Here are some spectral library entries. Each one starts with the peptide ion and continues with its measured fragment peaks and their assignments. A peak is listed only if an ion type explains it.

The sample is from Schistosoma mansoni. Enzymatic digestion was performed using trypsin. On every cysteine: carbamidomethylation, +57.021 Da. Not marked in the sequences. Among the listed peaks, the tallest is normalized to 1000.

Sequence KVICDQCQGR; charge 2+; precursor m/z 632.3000
• 101.070 → 49 imm(Q)
• 101.107 → 154 a1
• 133.042 → 46 imm(C(cam))
• 158.091 → 47 y1-NH3
• 175.118 → 351 y1
• 200.176 → 51 a2
• 211.144 → 39 b2-NH3
• 228.169 → 45 b2
• 323.247 → 66 b3-H2O
• 520.226 → 51 y4
• 648.291 → 361 y5
• 763.310 → 188 y6
• 923.346 → 645 y7
• 1036.428 → 1000 y8
• 1135.487 → 278 y9
How sure: confident

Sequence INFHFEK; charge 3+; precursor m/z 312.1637
• 84.081 → 242 imm(K-NH3)
• 86.097 → 1000 imm(L/I)
• 87.056 → 63 imm(N)
• 102.055 → 23 imm(E)
• 110.071 → 258 imm(H)
• 120.081 → 276 imm(F)
• 129.102 → 156 y1-H2O
• 130.086 → 118 y1-NH3
• 147.113 → 115 y1
• 257.139 → 82 FH-CO internal
• 276.155 → 21 y2
• 285.133 → 166 FH internal
• 396.166 → 47 HFE-H2O internal
• 399.176 → 25 NFH internal
• 414.180 → 23 HFE internal
• 423.222 → 57 y3
• 432.200 → 29 FHF internal
• 560.281 → 84 y4
How sure: confident